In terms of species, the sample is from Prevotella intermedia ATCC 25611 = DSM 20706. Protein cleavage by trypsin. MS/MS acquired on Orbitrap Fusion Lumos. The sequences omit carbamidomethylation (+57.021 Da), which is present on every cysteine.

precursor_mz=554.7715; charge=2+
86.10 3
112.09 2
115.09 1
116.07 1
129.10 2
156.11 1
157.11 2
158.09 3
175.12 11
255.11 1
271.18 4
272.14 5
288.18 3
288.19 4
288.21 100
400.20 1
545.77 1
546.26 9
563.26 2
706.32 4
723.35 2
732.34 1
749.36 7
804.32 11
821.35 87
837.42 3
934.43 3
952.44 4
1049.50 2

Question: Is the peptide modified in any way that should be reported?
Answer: Yes - methylation on E5.

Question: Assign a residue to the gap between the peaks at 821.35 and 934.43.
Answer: The peaks are 113.08 apart, matching leucine or isoleucine (L/I) with residue mass 113.08.

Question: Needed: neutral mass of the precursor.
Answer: 1107.528 Da = 2 × (m/z − 1.00728).

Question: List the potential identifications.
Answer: RDQYE[+14.0157]DLR (highly likely)

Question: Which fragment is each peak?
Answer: imm(L/I) at 86.10, imm(R-NH3) at 112.09, y1-H2O at 157.11, y1-NH3 at 158.09, y1 at 175.12, b2-NH3 at 255.11, y2-NH3 at 271.18, b2 at 272.14, y2 at 288.21, b3 at 400.20, p-H2O^2 at 545.77, p-NH3^2 at 546.26, b4 at 563.26, b5 at 706.32, b6-NH3 at 804.32, b6 at 821.35, y6 at 837.42, b7 at 934.43, y7 at 952.44

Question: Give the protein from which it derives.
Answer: Chaperonin GroEL (groL, A0A246EU22), residues 482 to 489 (not unique: other genes encoding it, 1).

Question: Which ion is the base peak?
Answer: m/z 288.21: y2, the last 2 residues (LR), charge 1+.